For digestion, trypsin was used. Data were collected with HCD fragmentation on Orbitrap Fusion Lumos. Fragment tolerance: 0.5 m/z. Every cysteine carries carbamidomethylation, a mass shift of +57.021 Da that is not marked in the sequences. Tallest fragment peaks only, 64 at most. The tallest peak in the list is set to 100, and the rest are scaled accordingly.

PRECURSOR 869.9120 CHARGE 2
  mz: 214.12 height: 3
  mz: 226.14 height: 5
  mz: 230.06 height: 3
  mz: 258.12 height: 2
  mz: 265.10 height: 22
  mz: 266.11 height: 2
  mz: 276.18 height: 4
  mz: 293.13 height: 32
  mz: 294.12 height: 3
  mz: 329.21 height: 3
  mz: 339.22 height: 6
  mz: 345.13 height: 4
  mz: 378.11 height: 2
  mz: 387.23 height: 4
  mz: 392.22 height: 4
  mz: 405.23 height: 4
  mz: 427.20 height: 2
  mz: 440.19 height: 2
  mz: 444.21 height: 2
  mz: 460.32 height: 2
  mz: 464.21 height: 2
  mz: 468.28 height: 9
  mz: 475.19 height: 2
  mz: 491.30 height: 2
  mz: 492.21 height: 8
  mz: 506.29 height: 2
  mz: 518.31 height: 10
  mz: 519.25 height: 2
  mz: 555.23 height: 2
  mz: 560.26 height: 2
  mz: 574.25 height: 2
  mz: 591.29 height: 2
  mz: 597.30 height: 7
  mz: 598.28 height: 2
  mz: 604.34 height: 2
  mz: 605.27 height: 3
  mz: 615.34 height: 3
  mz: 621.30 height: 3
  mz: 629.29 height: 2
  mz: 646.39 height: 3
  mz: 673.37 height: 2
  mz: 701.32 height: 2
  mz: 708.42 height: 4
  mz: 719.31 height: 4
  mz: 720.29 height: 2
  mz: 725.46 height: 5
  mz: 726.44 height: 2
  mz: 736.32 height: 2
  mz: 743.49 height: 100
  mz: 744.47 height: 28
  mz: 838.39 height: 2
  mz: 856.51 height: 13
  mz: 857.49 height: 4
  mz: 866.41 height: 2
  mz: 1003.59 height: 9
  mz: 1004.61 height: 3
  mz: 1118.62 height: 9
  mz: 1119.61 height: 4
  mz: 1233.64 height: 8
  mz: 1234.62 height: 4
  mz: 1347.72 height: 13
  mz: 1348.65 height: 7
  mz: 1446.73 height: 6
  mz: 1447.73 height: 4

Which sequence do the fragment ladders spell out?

Precursor record: m/z 869.9120 | charge 2+ | neutral mass 1737.809 Da.

Take water plus a proton (19.018) as the start and read the y series from the C-terminus:
y2 276.18: +257.16 = a gap that fits A + W, or C(+57.02) + P, or E + K/Q, or R + T (order open)
y3 405.23: +129.05 = E
y4 518.31: +113.08 = L/I
y5 646.39: +128.08 = K/Q
y6 743.49: +97.10 = P
y7 856.51: +113.02 = L/I
y8 1003.59: +147.08 = F
y9 1118.62: +115.03 = D
y10 1233.64: +115.02 = D
y11 1347.72: +114.08 = N
From the end of the y ladder to the whole peptide (MH+): 391.10 = an unassigned stretch

Stepping through the b ions from the N-terminus, beginning from a proton (1.007):
b2 293.13: +292.12 = a gap that fits E + Y (order open)
b3 392.22: +99.09 = V
b4 506.29: +114.07 = N
b5 621.30: +115.01 = D
b6 736.32: +115.02 = D

From these steps alone: [292.12]VNDDFLP(K/Q)LE[257.16]. Read L as L or I.

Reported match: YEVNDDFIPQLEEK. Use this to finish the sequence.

292.12 Da is YE, whose residues add up to 292.106.
257.16 Da is EK, whose residues add up to 257.138.
Total: 1737.810 Da calculated, 1737.809 Da from the precursor.

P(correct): 0.99
Fragment assignments:
* 258.12 = y2-H2O
* 265.10 = a2
* 276.18 = y2
* 293.13 = b2
* 387.23 = y3-H2O
* 392.22 = b3
* 405.23 = y3
* 506.29 = b4
* 518.31 = y4
* 519.25 = y4 isotope
* 621.30 = b5
* 646.39 = y5
* 708.42 = a6
* 719.31 = b6-NH3
* 725.46 = y6-H2O
* 736.32 = b6
* 743.49 = y6
* 744.47 = y6 isotope
* 856.51 = y7
* 857.49 = y7 isotope
* 1003.59 = y8
* 1004.61 = y8 isotope
* 1118.62 = y9
* 1119.61 = y9 isotope
* 1233.64 = y10
* 1234.62 = y10 isotope
* 1347.72 = y11
* 1348.65 = y11 isotope